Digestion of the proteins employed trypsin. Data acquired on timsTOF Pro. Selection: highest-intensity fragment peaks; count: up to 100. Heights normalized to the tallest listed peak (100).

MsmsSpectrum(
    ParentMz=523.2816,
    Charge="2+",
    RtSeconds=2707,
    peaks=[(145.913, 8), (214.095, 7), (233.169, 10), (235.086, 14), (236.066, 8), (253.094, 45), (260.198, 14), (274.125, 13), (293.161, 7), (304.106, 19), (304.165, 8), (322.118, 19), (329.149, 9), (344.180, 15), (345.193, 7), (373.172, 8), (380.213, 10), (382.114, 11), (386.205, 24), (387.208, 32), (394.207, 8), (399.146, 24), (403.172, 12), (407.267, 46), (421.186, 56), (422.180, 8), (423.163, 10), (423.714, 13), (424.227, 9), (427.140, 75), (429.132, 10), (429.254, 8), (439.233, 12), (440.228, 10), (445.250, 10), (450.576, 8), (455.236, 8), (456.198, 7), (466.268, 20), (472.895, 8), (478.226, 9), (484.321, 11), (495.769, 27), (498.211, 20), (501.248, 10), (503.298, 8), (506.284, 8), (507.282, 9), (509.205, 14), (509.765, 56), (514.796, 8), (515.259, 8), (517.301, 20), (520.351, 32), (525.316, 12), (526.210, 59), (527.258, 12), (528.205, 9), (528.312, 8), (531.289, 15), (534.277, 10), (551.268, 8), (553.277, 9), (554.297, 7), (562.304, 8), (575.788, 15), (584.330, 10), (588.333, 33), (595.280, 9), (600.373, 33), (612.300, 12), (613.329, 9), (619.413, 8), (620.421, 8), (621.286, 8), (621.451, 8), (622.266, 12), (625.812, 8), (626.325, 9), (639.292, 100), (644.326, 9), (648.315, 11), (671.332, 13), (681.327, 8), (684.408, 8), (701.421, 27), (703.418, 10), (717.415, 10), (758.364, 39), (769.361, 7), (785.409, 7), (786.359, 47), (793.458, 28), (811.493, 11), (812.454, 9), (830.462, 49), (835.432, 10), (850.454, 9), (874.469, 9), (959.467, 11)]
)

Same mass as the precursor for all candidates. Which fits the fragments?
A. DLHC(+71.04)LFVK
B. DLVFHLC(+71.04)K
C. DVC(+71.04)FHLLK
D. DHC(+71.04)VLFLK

D
Matched b and y ions stand at 0 for A, 0 for B, 2 for C and 10 for D.

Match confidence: firm, 99%
Peak assignments:
- 235.086: b2-H2O
- 253.094: b2
- 260.198: y2
- 387.208: int C(+71.04)VL
- 399.146: a3
- 407.267: y3
- 427.140: b3
- 498.211: a4
- 520.351: y4
- 526.210: b4
- 534.277: int C(+71.04)VLF
- 619.413: y5
- 621.286: b5-H2O
- 639.292: b5
- 758.364: a6
- 786.359: b6
- 793.458: y6